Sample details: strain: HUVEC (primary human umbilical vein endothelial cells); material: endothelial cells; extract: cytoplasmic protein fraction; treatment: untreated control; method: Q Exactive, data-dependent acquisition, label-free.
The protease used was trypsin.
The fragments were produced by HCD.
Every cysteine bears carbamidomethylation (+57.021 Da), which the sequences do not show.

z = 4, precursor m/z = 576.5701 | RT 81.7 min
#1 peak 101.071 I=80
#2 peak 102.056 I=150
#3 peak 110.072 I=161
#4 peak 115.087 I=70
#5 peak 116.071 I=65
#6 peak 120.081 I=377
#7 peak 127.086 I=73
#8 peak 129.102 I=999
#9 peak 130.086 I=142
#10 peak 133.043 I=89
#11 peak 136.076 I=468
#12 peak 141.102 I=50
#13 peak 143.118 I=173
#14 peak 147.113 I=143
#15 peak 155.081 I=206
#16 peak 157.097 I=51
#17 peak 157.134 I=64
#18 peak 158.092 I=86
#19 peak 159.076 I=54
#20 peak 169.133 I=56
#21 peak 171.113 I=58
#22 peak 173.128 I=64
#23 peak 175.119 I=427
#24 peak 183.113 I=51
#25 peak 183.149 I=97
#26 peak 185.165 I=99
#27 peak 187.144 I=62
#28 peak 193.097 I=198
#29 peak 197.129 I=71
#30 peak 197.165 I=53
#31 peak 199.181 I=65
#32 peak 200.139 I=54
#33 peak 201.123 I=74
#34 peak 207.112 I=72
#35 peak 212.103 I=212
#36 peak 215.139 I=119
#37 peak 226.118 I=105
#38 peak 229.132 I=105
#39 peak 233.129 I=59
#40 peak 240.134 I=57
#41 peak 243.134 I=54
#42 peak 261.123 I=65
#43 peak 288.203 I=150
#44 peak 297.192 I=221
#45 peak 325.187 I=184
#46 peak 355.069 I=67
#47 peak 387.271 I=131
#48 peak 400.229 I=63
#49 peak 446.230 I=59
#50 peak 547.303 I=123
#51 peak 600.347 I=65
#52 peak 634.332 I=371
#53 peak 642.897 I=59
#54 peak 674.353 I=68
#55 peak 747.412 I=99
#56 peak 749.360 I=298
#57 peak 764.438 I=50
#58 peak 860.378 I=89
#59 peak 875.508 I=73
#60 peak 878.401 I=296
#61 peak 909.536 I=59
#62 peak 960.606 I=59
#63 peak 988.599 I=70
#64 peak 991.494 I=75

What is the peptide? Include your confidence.
KYARVEKIPGGIIEDSCVLR - 0.99

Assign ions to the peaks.
imm(E) at 102.06, imm(C(cam)) at 133.04, imm(Y) at 136.08, y1-NH3+ at 158.09, y1+ at 175.12, int. PGG at 212.10, y2+ at 288.20, int. IPGG at 325.19, y3+ at 387.27, y4+ at 547.30, b11++ at 600.35, y5+ at 634.33, b6+ at 747.41, y6+ at 749.36, b7+ at 875.51, y7+ at 878.40, b8+ at 988.60, y8+ at 991.49